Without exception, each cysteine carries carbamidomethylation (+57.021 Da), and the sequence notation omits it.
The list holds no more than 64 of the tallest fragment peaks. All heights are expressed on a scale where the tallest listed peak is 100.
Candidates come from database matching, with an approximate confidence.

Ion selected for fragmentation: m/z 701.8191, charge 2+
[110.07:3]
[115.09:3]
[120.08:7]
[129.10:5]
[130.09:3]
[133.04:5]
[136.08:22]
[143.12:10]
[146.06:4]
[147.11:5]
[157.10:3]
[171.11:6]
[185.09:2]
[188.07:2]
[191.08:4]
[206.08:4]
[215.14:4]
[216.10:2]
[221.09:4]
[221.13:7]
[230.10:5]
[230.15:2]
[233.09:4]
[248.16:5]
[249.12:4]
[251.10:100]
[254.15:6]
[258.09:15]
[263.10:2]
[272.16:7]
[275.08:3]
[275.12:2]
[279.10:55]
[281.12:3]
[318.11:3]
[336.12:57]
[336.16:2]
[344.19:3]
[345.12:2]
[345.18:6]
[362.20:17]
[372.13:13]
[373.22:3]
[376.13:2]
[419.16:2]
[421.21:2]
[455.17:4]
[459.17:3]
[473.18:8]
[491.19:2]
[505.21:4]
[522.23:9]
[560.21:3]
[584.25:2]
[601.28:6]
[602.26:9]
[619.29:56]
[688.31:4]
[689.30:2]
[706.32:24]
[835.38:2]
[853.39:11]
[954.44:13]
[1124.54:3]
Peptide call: DYGLTFSPCNTK (confidence 0.99)
Modifications: only the fixed ones
Elemental formula: C61H91N15O21S
Calculated mass: 1401.6235 Da
Error: +0.1 ppm
Bonds covered: 10 of 11
Order not shown by the fragments: D1-Y2
Annotated peaks:
[110.07:3] (unknown)
[115.09:3] (unknown)
[120.08:7] (imm(F))
[129.10:5] (y1-H2O)
[130.09:3] (y1-NH3)
[133.04:5] (imm(C(cam)))
[136.08:22] (imm(Y))
[143.12:10] (internal GL-CO)
[146.06:4] (unknown)
[147.11:5] (y1)
[157.10:3] (internal SP-CO)
[171.11:6] (internal GL)
[185.09:2] (internal SP)
[188.07:2] (unknown)
[191.08:4] (unknown)
[206.08:4] (unknown)
[215.14:4] (internal LT)
[216.10:2] (internal NT)
[221.09:4] (internal YG)
[221.13:7] (internal TF-CO)
[230.10:5] (internal PC-CO)
[230.15:2] (y2-H2O)
[233.09:4] (unknown)
[248.16:5] (y2)
[249.12:4] (internal TF)
[251.10:100] (a2)
[254.15:6] (internal GLT-H2O)
[258.09:15] (internal PC)
[263.10:2] (unknown)
[272.16:7] (internal GLT)
[275.08:3] (internal CN)
[275.12:2] (unknown)
[279.10:55] (b2)
[281.12:3] (unknown)
[318.11:3] (b3-H2O)
[336.12:57] (b3)
[336.16:2] (internal TFS)
[344.19:3] (y3-H2O)
[345.12:2] (internal SPC)
[345.18:6] (y3-NH3)
[362.20:17] (y3)
[372.13:13] (internal PCN)
[373.22:3] (unknown)
[376.13:2] (internal CNT)
[419.16:2] (unknown)
[421.21:2] (unknown)
[455.17:4] (unknown)
[459.17:3] (internal SPCN)
[473.18:8] (internal PCNT)
[491.19:2] (unknown)
[505.21:4] (y4-NH3)
[522.23:9] (y4)
[560.21:3] (unknown)
[584.25:2] (unknown)
[601.28:6] (y5-H2O)
[602.26:9] (y5-NH3)
[619.29:56] (y5)
[688.31:4] (y6-H2O)
[689.30:2] (y6-NH3)
[706.32:24] (y6)
[835.38:2] (y7-H2O)
[853.39:11] (y7)
[954.44:13] (y8)
[1124.54:3] (y10)

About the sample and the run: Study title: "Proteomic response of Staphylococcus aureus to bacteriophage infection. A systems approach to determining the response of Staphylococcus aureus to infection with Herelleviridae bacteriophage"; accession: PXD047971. Material from Staphylococcus aureus was analysed. Experimental condition: strain: SA191REV (sequence type 239); material: cells; medium: LB. The protease here was trypsin. Source instrument: Q Exactive HF.